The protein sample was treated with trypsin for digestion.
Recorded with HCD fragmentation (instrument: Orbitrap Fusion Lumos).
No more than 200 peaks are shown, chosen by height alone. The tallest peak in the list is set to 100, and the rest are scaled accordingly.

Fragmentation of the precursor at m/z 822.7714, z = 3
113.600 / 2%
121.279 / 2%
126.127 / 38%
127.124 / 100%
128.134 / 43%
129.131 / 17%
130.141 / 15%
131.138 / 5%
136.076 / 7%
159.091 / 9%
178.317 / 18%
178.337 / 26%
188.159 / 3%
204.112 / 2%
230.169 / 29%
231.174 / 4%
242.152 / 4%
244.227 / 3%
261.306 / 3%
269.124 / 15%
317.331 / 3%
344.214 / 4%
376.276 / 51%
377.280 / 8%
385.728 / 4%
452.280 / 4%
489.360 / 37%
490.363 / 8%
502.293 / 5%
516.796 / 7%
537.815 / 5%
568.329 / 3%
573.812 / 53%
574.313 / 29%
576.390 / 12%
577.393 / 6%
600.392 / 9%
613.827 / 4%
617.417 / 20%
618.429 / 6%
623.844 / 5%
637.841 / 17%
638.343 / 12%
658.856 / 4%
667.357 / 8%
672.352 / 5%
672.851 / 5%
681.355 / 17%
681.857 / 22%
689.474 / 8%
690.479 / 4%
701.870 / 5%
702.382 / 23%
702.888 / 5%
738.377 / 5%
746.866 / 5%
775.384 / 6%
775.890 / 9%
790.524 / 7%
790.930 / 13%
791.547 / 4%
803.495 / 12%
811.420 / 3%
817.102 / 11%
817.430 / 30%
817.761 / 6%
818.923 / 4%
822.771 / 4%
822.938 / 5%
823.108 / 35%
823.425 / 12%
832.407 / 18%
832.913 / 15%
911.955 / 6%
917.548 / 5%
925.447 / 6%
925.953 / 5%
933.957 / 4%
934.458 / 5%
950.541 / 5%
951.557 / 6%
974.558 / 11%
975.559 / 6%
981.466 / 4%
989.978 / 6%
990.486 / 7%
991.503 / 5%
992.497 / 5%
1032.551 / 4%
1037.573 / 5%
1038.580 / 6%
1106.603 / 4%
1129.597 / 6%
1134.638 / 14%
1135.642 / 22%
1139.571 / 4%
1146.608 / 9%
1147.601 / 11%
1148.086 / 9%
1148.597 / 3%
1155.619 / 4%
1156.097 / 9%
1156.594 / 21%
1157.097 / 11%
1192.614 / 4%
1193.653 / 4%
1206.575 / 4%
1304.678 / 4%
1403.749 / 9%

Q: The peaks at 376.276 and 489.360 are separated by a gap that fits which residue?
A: The step is 113.084; leucine or isoleucine (L/I) has residue mass 113.084 and matches it.

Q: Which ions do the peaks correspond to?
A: y1 376.28, y2 489.36, y3 617.42, y4 803.50, y5 917.55, y6 974.56, y8 1192.61, b1 344.21, b6 1146.61, b6^2 573.81, b7^2 637.84, b8^2 681.36, b9^2 746.87, b10^2 775.38, b11^2 832.41, b12^2 925.45, y3-NH3 600.39, b6-NH3 1129.60, b8-H2O^2 672.35, b8-NH3^2 672.85, p-NH3^3 817.10, p^3 822.77, QI internal 242.15, Imm-W 159.09, intact tag 230.17, tag reporter 126.13, tag reporter 127.12, tag reporter 128.13, tag reporter 129.13, tag reporter 130.14, tag reporter 131.14, intact tag+i 231.17, y1+i 377.28, y2+i 490.36, b6^2+i 574.31, b7^2+i 638.34, b8^2+i 681.86, b10^2+i 775.89, p-NH3^3+i 817.43, p-NH3^3+2i 817.76, b11^2+i 832.91, b12^2+i 925.95, y6+i 975.56

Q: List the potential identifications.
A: {"(tmt)-NK(tmt)SNEDQSMGNWQIK(tmt)": "99%"}

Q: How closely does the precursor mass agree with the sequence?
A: From the calculated m/z, 822.7720, an error of -0.7 ppm follows.

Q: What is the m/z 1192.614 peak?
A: The signal at m/z 1192.614 corresponds to y8, namely the last 8 residues (SMGNWQIK), charge 1+.